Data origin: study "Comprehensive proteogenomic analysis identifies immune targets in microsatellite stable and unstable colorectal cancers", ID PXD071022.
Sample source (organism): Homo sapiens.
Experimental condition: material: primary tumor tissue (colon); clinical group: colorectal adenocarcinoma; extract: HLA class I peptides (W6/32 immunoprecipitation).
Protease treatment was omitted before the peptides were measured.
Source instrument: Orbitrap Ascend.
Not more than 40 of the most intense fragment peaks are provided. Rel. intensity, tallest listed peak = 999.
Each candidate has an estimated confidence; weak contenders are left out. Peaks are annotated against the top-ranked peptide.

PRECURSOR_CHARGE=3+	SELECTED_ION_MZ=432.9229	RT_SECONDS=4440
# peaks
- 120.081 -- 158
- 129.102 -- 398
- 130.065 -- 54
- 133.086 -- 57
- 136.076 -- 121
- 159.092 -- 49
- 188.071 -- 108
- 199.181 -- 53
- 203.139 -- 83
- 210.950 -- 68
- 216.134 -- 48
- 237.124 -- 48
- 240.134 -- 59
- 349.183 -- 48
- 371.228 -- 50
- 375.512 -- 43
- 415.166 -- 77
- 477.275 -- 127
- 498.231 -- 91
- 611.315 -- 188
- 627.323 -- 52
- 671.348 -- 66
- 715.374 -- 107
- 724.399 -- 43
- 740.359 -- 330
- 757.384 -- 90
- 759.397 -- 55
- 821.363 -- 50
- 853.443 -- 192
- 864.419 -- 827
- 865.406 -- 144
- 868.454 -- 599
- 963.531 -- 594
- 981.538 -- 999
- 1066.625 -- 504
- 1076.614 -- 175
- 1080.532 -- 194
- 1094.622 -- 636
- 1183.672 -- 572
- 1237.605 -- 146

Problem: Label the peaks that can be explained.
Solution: 203.14 [y2], 1183.67 [y10], 611.32 [b5], 724.40 [b6], 853.44 [b7], 981.54 [b8], 1094.62 [b9], 240.13 [b4-NH3^2+], 963.53 [b8-H2O], 1076.61 [b9-H2O], 1066.63 [a9], 371.23 [int(LEK)], 498.23 [int(PRED)], 740.36 [int(PREDLE)]

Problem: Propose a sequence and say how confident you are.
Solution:
1. LPREDLEKIIA (firm)

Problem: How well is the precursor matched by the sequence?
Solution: The calculated value is m/z 432.9222, and the resulting error is +1.5 ppm.

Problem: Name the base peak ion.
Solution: The ion b8 accounts for m/z 981.538: the first 8 residues (LPREDLEK), charge 1+.

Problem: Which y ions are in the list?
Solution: y2 and y10.

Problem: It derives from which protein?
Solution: ATP-dependent DNA helicase Q1 (RECQL, P46063), residues 537 to 547.